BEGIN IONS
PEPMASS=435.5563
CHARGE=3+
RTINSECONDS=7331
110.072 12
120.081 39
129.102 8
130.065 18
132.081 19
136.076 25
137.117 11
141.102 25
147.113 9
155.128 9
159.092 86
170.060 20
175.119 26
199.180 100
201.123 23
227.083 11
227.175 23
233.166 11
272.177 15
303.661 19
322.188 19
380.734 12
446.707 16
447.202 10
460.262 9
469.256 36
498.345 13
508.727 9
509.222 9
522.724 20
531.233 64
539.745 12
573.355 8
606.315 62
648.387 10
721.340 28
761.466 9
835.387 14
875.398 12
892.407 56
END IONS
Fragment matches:
  110.072 imm H
  120.081 imm F
  159.092 imm W
  175.119 y1
  199.180 a2
  227.175 b2
  303.661 y4^2
  322.188 y2
  446.707 y7^2
  469.256 y3
  531.233 y8-17^2
  539.745 y8^2
  606.315 y4
  721.340 y5
  835.387 y6
  892.407 y7
Putative peptide: ILWGNN[+0.9840]HFFR (prob. 95%)
Modifications: deamidation on N6 | Monoisotopic mass: 1303.6462 Da | Precursor error: +0.7 ppm | Neutral mass: 1303.647 Da | Residues whose order the peaks leave open: none

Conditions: Organism(s): Homo sapiens. Recorded for this sample: material: prostate tissue, FFPE radical prostatectomy; extract: whole cell protein extract, FASP digest; method: super-SILAC spike-in, SAX fractionation, Q Exactive. Protease: trypsin. The data were collected using HCD fragmentation.